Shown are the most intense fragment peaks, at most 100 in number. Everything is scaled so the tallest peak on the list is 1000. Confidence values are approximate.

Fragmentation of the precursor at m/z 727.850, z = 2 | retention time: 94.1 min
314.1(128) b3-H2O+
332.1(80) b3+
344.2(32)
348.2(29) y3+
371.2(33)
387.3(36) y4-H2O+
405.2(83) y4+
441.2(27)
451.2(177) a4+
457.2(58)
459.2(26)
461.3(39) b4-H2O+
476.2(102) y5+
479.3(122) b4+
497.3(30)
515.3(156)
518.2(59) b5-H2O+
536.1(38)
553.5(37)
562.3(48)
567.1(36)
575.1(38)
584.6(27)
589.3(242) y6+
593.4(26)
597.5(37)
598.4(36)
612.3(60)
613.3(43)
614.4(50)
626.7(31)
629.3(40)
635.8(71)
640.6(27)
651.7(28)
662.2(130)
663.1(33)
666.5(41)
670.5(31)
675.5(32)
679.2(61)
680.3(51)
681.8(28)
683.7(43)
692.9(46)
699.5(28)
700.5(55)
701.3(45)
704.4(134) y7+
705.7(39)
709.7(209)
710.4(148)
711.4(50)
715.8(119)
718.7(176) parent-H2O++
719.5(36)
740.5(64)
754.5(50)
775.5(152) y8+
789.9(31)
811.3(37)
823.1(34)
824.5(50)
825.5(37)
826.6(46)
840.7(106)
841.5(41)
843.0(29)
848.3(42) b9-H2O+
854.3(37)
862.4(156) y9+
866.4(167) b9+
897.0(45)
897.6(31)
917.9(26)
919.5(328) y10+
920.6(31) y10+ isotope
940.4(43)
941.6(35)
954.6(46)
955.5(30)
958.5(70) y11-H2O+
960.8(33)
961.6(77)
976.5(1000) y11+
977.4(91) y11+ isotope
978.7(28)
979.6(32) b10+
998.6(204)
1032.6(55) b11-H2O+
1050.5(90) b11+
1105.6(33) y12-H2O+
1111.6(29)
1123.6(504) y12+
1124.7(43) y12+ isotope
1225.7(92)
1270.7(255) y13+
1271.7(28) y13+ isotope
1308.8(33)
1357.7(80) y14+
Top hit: PSFFGGSADLAGSNK 99%
Molecular formula: C64H95N17O22; Monoisotopic mass: 1453.6838 Da; Share of listed intensity explained: 56%; Source protein: Transketolase (tkt, P66962); Position in protein: 371-385; Species: Staphylococcus aureus; Specificity: one end was not made by the enzyme; Stretches of unproven order: S13-K15

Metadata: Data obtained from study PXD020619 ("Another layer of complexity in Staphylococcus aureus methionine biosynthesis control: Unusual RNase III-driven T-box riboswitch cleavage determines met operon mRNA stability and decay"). The material is from Staphylococcus aureus subsp. aureus str. Newman. Peptides were generated by digestion with trypsin. The technique used to fragment the peptides was CID. Fragment tolerance: 0.5 m/z.